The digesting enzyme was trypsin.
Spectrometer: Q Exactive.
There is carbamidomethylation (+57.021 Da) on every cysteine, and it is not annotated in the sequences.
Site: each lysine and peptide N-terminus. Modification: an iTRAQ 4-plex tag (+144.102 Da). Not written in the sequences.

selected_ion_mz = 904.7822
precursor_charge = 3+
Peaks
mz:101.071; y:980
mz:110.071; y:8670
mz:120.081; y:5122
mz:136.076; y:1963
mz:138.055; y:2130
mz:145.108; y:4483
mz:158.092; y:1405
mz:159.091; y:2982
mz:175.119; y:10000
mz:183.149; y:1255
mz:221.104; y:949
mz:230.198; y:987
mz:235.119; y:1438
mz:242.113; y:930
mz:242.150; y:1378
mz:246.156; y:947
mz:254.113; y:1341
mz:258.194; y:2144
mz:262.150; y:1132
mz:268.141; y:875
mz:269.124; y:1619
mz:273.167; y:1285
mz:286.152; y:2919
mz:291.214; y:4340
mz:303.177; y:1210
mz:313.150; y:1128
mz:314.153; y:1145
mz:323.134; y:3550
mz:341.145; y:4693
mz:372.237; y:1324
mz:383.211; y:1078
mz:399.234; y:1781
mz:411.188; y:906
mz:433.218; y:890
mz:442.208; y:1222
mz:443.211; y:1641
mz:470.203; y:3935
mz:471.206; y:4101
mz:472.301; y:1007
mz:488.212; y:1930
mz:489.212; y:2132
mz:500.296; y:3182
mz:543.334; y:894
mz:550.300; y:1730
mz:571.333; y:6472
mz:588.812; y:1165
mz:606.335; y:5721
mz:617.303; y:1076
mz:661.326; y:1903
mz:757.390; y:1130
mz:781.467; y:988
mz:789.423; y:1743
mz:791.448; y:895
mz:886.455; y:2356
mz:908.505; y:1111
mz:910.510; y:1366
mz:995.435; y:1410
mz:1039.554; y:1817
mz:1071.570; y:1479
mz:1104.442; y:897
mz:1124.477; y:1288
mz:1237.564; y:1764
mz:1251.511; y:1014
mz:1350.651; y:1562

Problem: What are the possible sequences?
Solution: VQQAPIEEHWIIECNDGVFQR (0.98)

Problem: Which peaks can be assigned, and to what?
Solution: {"175.119": "y1", "110.071": "H immonium", "571.333": "b4", "606.335": "y5", "120.081": "F immonium", "145.108": "intact tag", "500.296": "b3", "159.091": "W immonium", "286.152": "y2-NH3", "489.212": "y8-H2O++", "1039.554": "b8", "1237.564": "y10", "1350.651": "y11", "995.435": "y8", "158.092": "y1-NH3", "910.510": "b7", "372.237": "b2", "1124.477": "y9", "303.177": "y2", "588.812": "b9++", "472.301": "a3", "781.467": "b6", "101.071": "Q immonium", "543.334": "a4", "433.218": "y3-NH3"}

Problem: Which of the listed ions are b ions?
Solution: b2, b3, b4, b6, b7, b8 and b9.